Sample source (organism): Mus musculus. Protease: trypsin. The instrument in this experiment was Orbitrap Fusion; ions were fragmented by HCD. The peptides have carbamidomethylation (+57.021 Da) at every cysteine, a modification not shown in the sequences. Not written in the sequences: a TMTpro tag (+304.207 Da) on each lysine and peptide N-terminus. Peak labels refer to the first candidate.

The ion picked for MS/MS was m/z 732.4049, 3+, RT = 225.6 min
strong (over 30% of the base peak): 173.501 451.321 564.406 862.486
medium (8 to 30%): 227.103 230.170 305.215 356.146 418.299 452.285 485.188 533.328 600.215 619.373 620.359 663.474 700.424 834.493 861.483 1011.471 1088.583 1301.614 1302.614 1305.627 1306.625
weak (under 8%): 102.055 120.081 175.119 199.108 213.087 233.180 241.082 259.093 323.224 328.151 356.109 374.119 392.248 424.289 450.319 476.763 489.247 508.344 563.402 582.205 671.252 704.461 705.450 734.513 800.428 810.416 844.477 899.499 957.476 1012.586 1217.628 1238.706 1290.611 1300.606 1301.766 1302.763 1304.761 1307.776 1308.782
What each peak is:
| m/z | ion |
|---|---|
| 451.321 | y1 +K |
| 564.406 | y2 +L |
| 663.474 | y3 +V |
| 734.513 | y4 +A |
| 418.299 | b1 +L |
| 533.328 | b2 +D |
| 620.359 | b3 +S |
| 862.486 | b5 +LE |
| 1088.583 | b7 +PE |
| 1217.628 | b8 +E |
| 844.477 | b5-18 |
| 834.493 | a5 |
| 356.109 | int EED-18 |
| 356.146 | int EPE |
| 374.119 | int EED |
| 485.188 | int EPEE |
| 600.215 | int PEEED |
| 671.252 | int PEEEDA |
| 102.055 | immonium E |
| 305.215 | whole tag |
Call: LDSLEPEEEDAVLK
Estimated confidence: 99%
Modified residues: only the fixed ones; Chemical formula: C84[13C]14H161N17[15N]4O34; Theoretical neutral mass: 2194.1866 Da; Matched intensity: 52%; Bonds covered: 10 of 13; From protein: Isoform 5 of Formin-1 (Fmn1, Q05860-5); Position in protein: 45-58; Protein's organism: Mus musculus; Measured neutral mass: 2194.193 Da; Order not shown by the fragments: L4-E5, P6-E7, E9-D10